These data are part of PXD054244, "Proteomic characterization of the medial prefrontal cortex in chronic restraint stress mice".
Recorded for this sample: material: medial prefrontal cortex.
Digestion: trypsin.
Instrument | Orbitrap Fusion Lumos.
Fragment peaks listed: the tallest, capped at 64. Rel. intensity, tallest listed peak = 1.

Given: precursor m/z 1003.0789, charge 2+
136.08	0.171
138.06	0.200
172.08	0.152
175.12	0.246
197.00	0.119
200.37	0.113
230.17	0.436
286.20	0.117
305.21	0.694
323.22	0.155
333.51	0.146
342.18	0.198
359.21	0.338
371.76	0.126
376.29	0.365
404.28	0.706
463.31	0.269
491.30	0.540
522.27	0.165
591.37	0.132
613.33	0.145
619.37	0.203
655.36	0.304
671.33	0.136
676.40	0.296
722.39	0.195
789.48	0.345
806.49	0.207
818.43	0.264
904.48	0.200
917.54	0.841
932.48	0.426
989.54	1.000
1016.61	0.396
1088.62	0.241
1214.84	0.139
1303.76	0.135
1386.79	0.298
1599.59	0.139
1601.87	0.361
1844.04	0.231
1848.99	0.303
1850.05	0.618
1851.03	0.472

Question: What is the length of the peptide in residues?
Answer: 16 amino acid residues.

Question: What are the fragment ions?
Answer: {"y1": 175.12, "y3": 359.21, "y4": 522.27, "y6": 722.39, "y9": 989.54, "y10": 1088.62, "y13": 1386.79, "y15": 1601.87, "b1": 404.28, "b3": 619.37, "b4": 676.40, "b5": 789.48, "b6": 917.54, "b7": 1016.61, "y3-NH3": 342.18, "a1": 376.29, "Y immonium": 136.08, "cleaved tag": 305.21}

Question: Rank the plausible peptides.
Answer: (tmtpro)-VSQGLQVPAVSLYPSR
Match confidence: 99%

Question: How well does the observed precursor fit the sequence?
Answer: The m/z calculates to 1003.0737, so the error is +5.2 ppm.

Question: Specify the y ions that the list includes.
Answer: y1, y3, y4, y6, y9, y10, y13 and y15.